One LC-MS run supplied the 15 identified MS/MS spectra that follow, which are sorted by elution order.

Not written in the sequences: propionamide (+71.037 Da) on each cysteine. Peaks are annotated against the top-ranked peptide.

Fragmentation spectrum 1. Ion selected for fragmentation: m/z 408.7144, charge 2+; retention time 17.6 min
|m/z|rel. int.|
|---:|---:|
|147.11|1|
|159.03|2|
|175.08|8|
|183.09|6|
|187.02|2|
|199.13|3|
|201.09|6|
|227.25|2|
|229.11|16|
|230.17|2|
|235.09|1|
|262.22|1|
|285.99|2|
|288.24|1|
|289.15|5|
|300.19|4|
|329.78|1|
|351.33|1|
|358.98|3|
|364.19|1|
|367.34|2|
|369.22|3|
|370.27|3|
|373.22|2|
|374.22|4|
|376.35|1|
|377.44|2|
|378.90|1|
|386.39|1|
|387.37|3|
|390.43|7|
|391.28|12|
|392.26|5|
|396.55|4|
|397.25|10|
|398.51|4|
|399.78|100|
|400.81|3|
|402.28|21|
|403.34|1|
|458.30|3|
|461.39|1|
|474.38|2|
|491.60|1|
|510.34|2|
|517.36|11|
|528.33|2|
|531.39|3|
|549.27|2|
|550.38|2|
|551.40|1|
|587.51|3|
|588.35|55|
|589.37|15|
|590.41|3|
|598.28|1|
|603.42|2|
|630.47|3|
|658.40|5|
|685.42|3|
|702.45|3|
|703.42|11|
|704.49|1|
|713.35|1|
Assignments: 175.08 is y1 +R, 289.15 is y2 +N, 402.28 is y3 +L, 531.39 is y4 +E, 588.35 is y5 +G, 703.42 is y6 +D, 229.11 is b2 +LD, 685.42 is y6-H2O, 397.25 is b4-H2O, 201.09 is a2, 399.78 is prec-H2O(2+), 403.34 is y3 M+1, 589.37 is y5 M+1, 704.49 is y6 M+1
Candidate: LDGELNR [near certain, 99%]

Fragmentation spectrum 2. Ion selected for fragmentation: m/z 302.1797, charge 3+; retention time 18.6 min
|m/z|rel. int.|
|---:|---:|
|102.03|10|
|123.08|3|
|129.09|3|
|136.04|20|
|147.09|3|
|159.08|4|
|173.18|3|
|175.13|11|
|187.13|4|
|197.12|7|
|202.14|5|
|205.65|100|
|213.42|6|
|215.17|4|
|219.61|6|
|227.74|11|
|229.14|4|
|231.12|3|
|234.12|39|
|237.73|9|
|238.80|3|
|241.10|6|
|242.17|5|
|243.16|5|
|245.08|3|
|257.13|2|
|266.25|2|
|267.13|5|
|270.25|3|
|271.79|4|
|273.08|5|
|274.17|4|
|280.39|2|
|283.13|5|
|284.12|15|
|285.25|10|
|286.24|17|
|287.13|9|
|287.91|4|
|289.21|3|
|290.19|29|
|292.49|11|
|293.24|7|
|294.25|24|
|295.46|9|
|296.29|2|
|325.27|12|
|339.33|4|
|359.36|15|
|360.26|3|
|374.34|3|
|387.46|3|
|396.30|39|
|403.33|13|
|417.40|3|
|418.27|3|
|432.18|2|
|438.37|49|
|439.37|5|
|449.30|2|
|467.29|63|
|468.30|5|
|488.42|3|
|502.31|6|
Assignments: 175.13 is y1 +R, 467.29 is y3 +YE, 234.12 is y3(2+), 325.27 is b3 +KVP, 438.37 is b4 +I, 286.24 is y2-H2O, 449.30 is y3-H2O, 136.04 is immonium Y, 439.37 is b4 M+1, 468.30 is y3 M+1
Candidate: KVPIYER [very likely, 85%]

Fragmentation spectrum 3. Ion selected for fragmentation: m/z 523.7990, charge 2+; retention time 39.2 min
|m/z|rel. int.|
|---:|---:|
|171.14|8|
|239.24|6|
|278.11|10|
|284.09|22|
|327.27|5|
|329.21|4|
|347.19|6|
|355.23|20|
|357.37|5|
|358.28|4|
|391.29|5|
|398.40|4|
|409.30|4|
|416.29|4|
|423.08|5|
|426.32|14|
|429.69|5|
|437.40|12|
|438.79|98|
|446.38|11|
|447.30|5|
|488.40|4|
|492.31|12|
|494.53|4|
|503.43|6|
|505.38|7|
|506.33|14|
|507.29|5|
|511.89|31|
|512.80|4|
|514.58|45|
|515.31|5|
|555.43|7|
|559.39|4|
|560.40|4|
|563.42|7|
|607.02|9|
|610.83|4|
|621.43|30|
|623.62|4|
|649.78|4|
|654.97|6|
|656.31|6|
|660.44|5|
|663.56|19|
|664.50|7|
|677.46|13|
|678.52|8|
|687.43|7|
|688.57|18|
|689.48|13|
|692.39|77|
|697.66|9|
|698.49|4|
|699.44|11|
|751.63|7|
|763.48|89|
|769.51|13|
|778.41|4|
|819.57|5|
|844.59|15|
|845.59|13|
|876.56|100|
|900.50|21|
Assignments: 278.11 is y2 +MK, 391.29 is y3 +L, 492.31 is y4 +T, 621.43 is y5 +E, 692.39 is y6 +A, 763.48 is y7 +A, 876.56 is y8 +I, 438.79 is y8(2+), 488.40 is y9(2+) +V, 171.14 is b2 +AV, 284.09 is b3 +I, 355.23 is b4 +A, 426.32 is b5 +A, 555.43 is b6 +E, 656.31 is b7 +T, 769.51 is b8 +L, 900.50 is b9 +M, 327.27 is a4, 514.58 is prec-H2O(2+)
Candidate: AVIAAETLMK [near certain, 99%]

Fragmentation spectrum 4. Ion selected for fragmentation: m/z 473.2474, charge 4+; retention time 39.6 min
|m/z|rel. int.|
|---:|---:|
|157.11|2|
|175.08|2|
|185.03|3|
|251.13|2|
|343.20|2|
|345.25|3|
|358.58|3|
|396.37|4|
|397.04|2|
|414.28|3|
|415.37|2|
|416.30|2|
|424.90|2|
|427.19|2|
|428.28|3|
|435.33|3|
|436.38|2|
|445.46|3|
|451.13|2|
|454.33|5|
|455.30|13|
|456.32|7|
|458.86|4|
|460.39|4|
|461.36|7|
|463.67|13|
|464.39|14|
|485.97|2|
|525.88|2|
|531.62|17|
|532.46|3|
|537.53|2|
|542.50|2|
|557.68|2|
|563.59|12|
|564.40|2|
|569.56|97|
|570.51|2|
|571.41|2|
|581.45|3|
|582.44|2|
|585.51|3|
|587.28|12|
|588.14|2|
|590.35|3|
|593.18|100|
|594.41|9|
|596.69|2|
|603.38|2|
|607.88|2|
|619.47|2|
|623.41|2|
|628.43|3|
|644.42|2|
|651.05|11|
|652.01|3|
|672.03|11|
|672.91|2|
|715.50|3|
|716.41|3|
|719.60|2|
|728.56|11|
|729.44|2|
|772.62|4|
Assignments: 461.36 is y4, 590.35 is y5 +E, 542.50 is y9(2+), 628.43 is y11(2+) +GD, 672.03 is y12(2+) +S, 728.56 is y13(2+) +L, 531.62 is y14(3+) +H, 569.56 is y15(3+) +I, 593.18 is y16(3+) +A, 185.03 is b2 +LA, 435.33 is b4 +IH, 651.05 is b12(2+), 715.50 is b13(2+) +E, 772.62 is b14(2+) +N, 463.67 is b9-H2O(2+), 157.11 is a2
Candidate: LAIHLSGDHENLENISK [near certain, 99%]

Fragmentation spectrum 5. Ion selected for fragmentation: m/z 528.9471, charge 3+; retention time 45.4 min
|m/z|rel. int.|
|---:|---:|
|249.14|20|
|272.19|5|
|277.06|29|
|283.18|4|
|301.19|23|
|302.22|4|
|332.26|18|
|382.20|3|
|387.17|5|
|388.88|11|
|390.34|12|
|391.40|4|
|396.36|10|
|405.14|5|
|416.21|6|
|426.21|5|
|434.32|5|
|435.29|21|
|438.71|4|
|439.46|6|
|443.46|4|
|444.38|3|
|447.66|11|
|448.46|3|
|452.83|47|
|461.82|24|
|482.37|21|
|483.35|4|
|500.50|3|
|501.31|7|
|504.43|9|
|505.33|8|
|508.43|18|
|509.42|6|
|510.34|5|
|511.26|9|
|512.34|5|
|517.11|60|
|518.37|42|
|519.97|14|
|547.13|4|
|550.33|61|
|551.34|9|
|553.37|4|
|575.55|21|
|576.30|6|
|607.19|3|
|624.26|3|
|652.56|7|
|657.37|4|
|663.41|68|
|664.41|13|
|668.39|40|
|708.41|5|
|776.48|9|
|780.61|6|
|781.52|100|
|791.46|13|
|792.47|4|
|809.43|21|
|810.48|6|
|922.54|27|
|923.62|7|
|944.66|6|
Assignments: 272.19 is y2 +PR, 435.29 is y3 +Y, 550.33 is y4 +D, 663.41 is y5 +I, 332.26 is y5(2+), 776.48 is y6 +I, 388.88 is y6(2+), 439.46 is y7(2+) +T, 708.41 is b6, 809.43 is b7 +T, 922.54 is b8 +I, 461.82 is b8(2+), 518.37 is b9(2+) +I, 657.37 is b11(2+) +DY, 791.46 is b7-H2O, 396.36 is b7-H2O(2+), 452.83 is b8-H2O(2+), 551.34 is y4 M+1, 792.47 is b7-H2O M+1, 810.48 is b7 M+1, 923.62 is b8 M+1
Candidate: KEVSYTTIIDYPR [near certain, 99%]

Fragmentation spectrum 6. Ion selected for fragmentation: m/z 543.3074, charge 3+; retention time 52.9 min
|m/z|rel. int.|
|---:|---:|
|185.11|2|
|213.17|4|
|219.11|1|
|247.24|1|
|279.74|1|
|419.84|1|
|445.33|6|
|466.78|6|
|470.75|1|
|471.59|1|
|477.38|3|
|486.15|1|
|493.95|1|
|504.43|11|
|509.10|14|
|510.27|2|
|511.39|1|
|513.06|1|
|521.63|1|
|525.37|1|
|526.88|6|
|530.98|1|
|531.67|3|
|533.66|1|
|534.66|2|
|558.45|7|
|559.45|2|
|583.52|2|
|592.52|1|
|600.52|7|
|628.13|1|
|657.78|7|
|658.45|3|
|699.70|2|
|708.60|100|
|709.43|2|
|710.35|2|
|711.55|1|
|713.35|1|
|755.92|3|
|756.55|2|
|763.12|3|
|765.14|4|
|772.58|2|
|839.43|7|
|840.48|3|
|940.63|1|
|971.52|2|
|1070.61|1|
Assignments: 445.33 is y4, 558.45 is y5 +I, 600.52 is y11(2+), 708.60 is y13(2+) +TD, 765.14 is y14(2+) +L, 213.17 is b2 +VL, 504.43 is y14-H2O(3+), 839.43 is b8-NH3, 477.38 is b9-H2O(2+), 185.11 is a2, 559.45 is y5 M+1, 840.48 is b8-NH3 M+1
Candidate: VLTDMKPADVIAQVK [near certain, 99%]

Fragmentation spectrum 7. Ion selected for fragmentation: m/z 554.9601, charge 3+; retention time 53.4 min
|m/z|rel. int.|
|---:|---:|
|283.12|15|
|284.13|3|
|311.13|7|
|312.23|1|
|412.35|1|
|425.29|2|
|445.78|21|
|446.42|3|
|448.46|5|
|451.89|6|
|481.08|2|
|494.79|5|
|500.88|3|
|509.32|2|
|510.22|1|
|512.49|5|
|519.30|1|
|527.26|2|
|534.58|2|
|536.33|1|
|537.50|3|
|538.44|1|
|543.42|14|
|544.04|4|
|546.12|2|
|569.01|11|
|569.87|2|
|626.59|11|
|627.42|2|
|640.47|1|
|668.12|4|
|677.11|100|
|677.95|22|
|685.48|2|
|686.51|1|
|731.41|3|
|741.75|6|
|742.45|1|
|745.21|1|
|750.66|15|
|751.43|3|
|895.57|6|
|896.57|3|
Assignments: 425.29 is y3 +HIR, 685.48 is y5 +ME, 895.57 is y7 +PI, 448.46 is y7(2+), 512.49 is y8(2+) +K, 569.01 is y9(2+) +L, 626.59 is y10(2+) +D, 677.11 is y11(2+) +T, 750.66 is y12(2+) +F, 311.13 is b2 +YF, 445.78 is y11-H2O(3+), 509.32 is b4-H2O, 283.12 is a2, 686.51 is y5 M+1, 896.57 is y7 M+1
Candidate: YFTDLKPIMEHIR [near certain, 99%]

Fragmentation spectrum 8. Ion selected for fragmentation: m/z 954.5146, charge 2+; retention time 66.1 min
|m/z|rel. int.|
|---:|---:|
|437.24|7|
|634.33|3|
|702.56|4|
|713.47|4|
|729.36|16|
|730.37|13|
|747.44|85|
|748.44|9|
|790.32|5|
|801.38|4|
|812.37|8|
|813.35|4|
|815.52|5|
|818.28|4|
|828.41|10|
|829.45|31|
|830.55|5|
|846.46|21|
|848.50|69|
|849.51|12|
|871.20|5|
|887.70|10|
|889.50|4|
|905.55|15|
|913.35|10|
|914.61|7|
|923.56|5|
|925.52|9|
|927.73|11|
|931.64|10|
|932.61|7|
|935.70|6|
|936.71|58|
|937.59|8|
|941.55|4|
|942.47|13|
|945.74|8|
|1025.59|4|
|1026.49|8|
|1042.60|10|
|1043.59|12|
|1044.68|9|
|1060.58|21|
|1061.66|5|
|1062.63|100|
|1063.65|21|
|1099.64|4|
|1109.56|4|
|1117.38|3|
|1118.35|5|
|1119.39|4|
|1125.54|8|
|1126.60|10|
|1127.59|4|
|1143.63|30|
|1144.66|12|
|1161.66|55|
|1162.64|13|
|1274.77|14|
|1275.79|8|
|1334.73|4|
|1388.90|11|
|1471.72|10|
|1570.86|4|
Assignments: 437.24 is y3 +VYR, 848.50 is y7, 1062.63 is y9 +LT, 1161.66 is y10 +V, 1274.77 is y11 +L, 1388.90 is y12 +N, 634.33 is b5, 846.46 is b7 +LV, 1060.58 is b9 +LT, 1471.72 is b13, 1570.86 is b14 +V, 729.36 is b6-H2O, 828.41 is b7-H2O, 829.45 is b7-NH3, 941.55 is b8-H2O, 942.47 is b8-NH3, 1042.60 is b9-H2O, 1043.59 is b9-NH3, 747.44 is y6 or b6, 1143.63 is b10-H2O or y10-H2O, 945.74 is prec-H2O(2+), 849.51 is y7 M+1, 1044.68 is b9-NH3 M+1, 1061.66 is b9 M+1, 1063.65 is y9 M+1, 1162.64 is y10 M+1, 1275.79 is y11 M+1
Candidate: EYNLNLVLTTPNVVYR [near certain, 99%]

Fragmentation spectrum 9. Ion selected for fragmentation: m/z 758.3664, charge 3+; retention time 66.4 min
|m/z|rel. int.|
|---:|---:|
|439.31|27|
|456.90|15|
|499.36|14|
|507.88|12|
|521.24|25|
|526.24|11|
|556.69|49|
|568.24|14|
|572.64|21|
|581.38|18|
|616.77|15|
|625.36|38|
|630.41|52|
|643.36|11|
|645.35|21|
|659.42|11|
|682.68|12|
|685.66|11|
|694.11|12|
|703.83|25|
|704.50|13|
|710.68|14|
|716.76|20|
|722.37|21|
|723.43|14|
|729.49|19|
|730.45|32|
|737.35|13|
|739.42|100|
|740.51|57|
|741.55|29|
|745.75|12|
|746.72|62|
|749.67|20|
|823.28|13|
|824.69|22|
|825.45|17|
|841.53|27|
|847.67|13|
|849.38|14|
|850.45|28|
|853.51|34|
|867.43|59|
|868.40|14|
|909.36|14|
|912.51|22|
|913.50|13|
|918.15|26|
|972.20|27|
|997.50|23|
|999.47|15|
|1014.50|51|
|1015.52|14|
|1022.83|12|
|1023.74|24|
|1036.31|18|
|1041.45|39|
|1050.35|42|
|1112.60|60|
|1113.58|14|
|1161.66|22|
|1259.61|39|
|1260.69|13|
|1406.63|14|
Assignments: 439.31 is y3 +YTR, 568.24 is y4 +E, 625.36 is y5 +G, 739.42 is y6 +N, 867.43 is y7 +Q, 1014.50 is y8 +F, 507.88 is y8(2+), 1161.66 is y9 +F, 581.38 is y9(2+), 616.77 is y10(2+) +A, 716.76 is y12(2+) +AE, 841.53 is b8, 912.51 is b9 +A, 521.24 is b10(2+) +E, 1112.60 is b11 +A, 556.69 is b11(2+), 1259.61 is b12 +F, 630.41 is b12(2+), 703.83 is b13(2+) +F, 853.51 is b16(2+) +QNG, 918.15 is b17(2+) +E, 999.47 is b18(2+) +Y, 1050.35 is b19(2+) +T, 722.37 is y6-NH3, 849.38 is y7-H2O, 850.45 is y7-NH3, 997.50 is y8-NH3, 972.20 is y17-H2O(2+), 1041.45 is b10 or b19-H2O(2+), 740.51 is y6 M+1, 868.40 is y7 M+1, 913.50 is b9 M+1, 1015.52 is y8 M+1, 1113.58 is b11 M+1, 1260.69 is b12 M+1
Candidate: SPQSQSLLAEAFFQNGEYTR [near certain, 99%]

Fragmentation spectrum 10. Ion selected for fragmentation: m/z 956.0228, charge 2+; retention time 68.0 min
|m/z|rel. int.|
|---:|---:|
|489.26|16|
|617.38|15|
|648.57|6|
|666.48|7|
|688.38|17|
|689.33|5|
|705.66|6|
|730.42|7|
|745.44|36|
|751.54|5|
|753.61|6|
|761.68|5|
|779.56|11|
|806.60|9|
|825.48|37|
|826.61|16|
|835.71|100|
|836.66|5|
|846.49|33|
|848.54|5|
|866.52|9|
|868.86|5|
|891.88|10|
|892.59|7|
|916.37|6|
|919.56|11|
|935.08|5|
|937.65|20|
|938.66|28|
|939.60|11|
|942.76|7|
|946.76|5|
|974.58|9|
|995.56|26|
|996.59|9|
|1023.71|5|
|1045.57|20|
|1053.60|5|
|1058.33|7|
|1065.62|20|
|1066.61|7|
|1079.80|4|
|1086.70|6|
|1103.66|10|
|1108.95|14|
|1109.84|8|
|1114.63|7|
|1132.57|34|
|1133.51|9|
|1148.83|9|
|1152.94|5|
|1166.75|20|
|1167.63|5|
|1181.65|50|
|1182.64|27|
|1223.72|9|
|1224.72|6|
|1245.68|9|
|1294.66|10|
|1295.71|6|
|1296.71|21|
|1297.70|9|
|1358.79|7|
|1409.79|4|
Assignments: 745.44 is y6, 846.49 is y7 +T, 974.58 is y8 +Q, 1045.57 is y9 +A, 1132.57 is y10 +S, 1245.68 is y11 +L, 1358.79 is y12 +L, 666.48 is b7, 779.56 is b8 +L, 866.52 is b9 +S, 937.65 is b10 +A, 1065.62 is b11 +Q, 1166.75 is b12 +T, 1114.63 is y10-H2O, 648.57 is b7-H2O, 761.68 is b8-H2O, 848.54 is b9-H2O, 919.56 is b10-H2O, 1148.83 is b12-H2O, 751.54 is a8, 1066.61 is b11 M+1, 1133.51 is y10 M+1, 1167.63 is b12 M+1
Candidate: GVGIIILLSAQTPQEDEK [very likely, 90%]

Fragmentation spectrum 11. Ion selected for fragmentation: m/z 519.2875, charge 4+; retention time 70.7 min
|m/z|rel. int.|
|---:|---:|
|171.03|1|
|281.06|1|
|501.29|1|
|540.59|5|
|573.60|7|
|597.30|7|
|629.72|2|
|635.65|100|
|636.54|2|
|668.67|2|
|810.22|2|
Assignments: 540.59 is y14(3+), 573.60 is y15(3+) +V, 597.30 is y16(3+) +A, 635.65 is y17(3+) +D, 668.67 is y18(3+) +V, 171.03 is b2 +AV
Candidate: AVDAVVEELKELSTSIKDK [very likely, 90%]

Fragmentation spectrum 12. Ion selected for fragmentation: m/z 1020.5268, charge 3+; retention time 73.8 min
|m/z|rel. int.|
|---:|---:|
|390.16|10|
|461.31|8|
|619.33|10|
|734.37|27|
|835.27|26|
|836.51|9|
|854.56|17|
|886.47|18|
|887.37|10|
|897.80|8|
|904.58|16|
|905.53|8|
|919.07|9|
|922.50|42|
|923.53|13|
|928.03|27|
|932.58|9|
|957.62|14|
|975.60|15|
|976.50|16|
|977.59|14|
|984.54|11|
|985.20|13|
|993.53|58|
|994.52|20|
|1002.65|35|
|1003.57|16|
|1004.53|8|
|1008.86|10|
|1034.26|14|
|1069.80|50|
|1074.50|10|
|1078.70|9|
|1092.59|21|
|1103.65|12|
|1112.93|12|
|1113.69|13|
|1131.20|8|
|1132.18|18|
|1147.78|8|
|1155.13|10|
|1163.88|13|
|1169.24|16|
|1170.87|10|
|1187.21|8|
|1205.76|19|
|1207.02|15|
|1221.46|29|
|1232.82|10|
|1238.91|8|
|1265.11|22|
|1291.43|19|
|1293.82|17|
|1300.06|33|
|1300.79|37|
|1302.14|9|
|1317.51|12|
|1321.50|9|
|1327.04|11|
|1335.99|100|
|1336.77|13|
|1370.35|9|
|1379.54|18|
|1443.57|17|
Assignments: 390.16 is y3 +SQR, 461.31 is y4 +A, 619.33 is y6 +SA, 734.37 is y7 +D, 922.50 is y9 +ST, 993.53 is y10 +A, 1092.59 is y11 +V, 1205.76 is y12 +L, 904.58 is y18(2+), 1103.65 is y22(2+), 854.56 is b8, 928.03 is b18(2+), 984.54 is b19(2+) +L, 1034.26 is b20(2+) +V, 1069.80 is b21(2+) +A, 1163.88 is b23(2+) +ST, 1221.46 is b24(2+) +D, 1300.06 is b26(2+) +SA, 1335.99 is b27(2+) +A, 1379.54 is b28(2+) +S, 1443.57 is b29(2+) +Q, 976.50 is y10-NH3, 1002.65 is y20-H2O(2+), 919.07 is b18-H2O(2+), 1291.43 is b26-H2O(2+), 1370.35 is b28-H2O(2+), 975.60 is b19-H2O(2+) or y10-H2O, 923.53 is y9 M+1, 994.52 is y10 M+1
Candidate: KIIELTGVAIDVEDDGSVLVASTDSAASQR [very likely, 90%]

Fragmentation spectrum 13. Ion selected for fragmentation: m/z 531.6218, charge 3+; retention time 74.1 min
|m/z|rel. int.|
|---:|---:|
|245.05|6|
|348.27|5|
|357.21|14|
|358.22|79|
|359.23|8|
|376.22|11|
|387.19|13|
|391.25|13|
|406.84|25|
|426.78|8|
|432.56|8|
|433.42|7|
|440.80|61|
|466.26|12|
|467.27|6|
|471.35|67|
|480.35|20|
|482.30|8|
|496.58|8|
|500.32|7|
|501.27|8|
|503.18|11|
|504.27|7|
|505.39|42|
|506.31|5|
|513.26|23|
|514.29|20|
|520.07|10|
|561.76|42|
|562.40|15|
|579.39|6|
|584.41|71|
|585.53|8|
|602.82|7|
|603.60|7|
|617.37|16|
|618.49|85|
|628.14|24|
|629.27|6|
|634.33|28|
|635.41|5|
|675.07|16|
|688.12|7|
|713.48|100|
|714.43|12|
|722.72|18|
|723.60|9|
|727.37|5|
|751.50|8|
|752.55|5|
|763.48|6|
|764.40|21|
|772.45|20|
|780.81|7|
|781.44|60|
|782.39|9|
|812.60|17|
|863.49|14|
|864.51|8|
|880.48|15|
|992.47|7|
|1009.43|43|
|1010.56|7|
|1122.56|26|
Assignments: 358.22 is y3 +PNK, 471.35 is y4 +L, 584.41 is y5 +I, 713.48 is y6 +E, 357.21 is y6(2+), 812.60 is y7 +V, 406.84 is y7(2+), 480.35 is y8(2+) +F, 675.07 is y12(2+), 245.05 is b2 +IM, 506.31 is b4 +NF, 634.33 is b6 +GA, 781.44 is b7 +F, 391.25 is b7(2+), 880.48 is b8 +V, 440.80 is b8(2+), 1009.43 is b9 +E, 505.39 is b9(2+), 1122.56 is b10 +I, 561.76 is b10(2+), 618.49 is b11(2+) +L, 763.48 is b7-H2O, 764.40 is b7-NH3, 863.49 is b8-NH3, 992.47 is b9-NH3, 585.53 is y5 M+1, 635.41 is b6 M+1, 714.43 is y6 M+1, 782.39 is b7 M+1, 864.51 is b8-NH3 M+1, 1010.56 is b9 M+1
Candidate: IMNFGAFVEILPNK [near certain, 99%]

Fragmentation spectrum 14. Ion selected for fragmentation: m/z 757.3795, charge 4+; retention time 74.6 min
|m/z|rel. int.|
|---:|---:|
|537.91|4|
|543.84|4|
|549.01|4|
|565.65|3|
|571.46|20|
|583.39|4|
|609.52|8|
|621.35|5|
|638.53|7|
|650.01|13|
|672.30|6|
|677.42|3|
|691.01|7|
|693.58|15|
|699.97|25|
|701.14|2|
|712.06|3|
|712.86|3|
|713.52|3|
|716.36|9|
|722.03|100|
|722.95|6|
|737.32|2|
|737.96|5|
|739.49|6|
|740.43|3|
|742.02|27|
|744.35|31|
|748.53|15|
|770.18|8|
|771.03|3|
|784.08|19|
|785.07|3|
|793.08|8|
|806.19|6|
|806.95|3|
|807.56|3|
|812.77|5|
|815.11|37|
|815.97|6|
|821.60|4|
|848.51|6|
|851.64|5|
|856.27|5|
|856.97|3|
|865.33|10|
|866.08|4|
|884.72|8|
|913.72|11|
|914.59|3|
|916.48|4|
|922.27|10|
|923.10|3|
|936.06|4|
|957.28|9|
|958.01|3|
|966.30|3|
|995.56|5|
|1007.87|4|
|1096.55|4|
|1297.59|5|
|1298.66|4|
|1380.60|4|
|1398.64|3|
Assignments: 650.01 is y13(2+), 693.58 is y14(2+) +S, 722.03 is y15(2+) +G, 815.11 is y16(2+) +W, 848.51 is b7, 995.56 is b8 +F, 1096.55 is b9 +T, 1297.59 is b11 +SN, 1398.64 is b12 +T, 699.97 is b12(2+), 571.46 is y17-H2O(3+), 770.18 is y22-H2O(3+), 1380.60 is b12-H2O, 865.33 is y17(2+) or b15(2+), 957.28 is y19-H2O(2+) or y9
Candidate: FPLVDEFFTSNTWGSGGLNTGLKPQEGK [near certain, 99%]

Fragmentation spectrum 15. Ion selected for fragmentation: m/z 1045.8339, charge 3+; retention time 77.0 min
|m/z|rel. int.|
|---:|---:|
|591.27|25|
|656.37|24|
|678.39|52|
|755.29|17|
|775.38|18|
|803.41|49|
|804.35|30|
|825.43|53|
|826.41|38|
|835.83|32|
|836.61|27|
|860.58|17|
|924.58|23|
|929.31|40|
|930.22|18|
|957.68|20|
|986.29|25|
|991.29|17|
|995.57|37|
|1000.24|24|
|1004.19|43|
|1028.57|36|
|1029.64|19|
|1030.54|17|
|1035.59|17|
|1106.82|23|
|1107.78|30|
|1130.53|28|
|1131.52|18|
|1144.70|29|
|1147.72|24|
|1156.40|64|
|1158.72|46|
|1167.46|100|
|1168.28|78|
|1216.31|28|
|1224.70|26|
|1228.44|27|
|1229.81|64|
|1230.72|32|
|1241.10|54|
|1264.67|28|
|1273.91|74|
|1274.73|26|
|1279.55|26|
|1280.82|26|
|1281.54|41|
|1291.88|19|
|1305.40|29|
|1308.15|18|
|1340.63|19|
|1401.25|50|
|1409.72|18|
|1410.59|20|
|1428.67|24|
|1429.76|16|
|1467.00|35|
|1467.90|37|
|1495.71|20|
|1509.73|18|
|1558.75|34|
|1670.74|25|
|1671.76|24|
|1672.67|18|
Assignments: 591.27 is y5, 678.39 is y6 +S, 825.43 is y7 +F, 924.58 is y8 +V, 995.57 is y9 +A, 1279.55 is y13, 1167.46 is y22(2+), 1305.40 is y24(2+) +EF, 656.37 is b6, 803.41 is b7 +F, 1130.53 is b10 +PDD, 1670.74 is b15, 835.83 is b15(2+), 929.31 is b16(2+) +W, 957.68 is b17(2+) +G, 986.29 is b18(2+) +G, 1106.82 is b21(2+) +IGA, 1156.40 is b22(2+) +V, 1229.81 is b23(2+) +F, 1409.72 is b26(2+) +SSW, 1467.00 is b27(2+) +N, 1035.59 is y10-NH3, 1340.63 is b12-H2O, 804.35 is b7 M+1, 1131.52 is b10 M+1, 1671.76 is b15 M+1
Candidate: EVLGQEFPDDPMAQLWGGIGAVFSSWNGK [very likely, 90%]

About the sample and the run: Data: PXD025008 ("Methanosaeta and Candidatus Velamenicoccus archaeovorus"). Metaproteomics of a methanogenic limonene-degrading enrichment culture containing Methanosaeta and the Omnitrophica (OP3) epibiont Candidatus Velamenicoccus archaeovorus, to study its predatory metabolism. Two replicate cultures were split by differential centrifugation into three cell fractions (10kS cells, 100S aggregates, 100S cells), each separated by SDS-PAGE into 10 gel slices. Conditions of this sample: run type: fraction series; organism: Methanosaeta and Candidatus Velamenicoccus archaeovorus (enrichment culture); material: cells; medium: methanogenic medium with limonene as carbon source; extract: 10 000 S pellet (10kS cells); fraction: gel slice 04. Enzyme: trypsin. Instrument: LTQ Orbitrap Velos; fragmentation: CID. Fragments were measured at unit resolution, so match them within 0.5 m/z.